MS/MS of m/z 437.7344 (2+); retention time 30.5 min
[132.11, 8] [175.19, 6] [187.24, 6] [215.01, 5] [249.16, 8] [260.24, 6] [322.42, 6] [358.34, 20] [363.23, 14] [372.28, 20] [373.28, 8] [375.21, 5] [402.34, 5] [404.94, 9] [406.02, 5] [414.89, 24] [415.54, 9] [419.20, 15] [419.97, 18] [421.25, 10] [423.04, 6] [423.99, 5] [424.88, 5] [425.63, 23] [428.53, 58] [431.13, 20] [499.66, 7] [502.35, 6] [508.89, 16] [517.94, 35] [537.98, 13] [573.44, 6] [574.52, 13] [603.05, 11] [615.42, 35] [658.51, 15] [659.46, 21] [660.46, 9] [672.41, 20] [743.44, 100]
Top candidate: SERELGAL
Reliability: confident
Modifications: none; Elemental formula: C36H63N11O14; Calculated mass: 873.4556 Da; Share of listed intensity explained: 42%; Bonds covered: 4 of 7; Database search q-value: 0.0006; Order not shown by the fragments: S1-E2, R3-L5
Fragment matches: 132.11 (y1); 260.24 (y3); 372.28 (b7^2); 428.53 (parent-H2O^2); 615.42 (b5); 658.51 (y6); 672.41 (b6); 743.44 (b7)

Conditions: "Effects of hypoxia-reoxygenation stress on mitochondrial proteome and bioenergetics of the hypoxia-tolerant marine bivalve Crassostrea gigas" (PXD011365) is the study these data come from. Organism of origin: Magallana gigas. The proteins had been digested by trypsin. The data were collected using CID fragmentation. The fragment scans are low resolution (about ±0.5 m/z).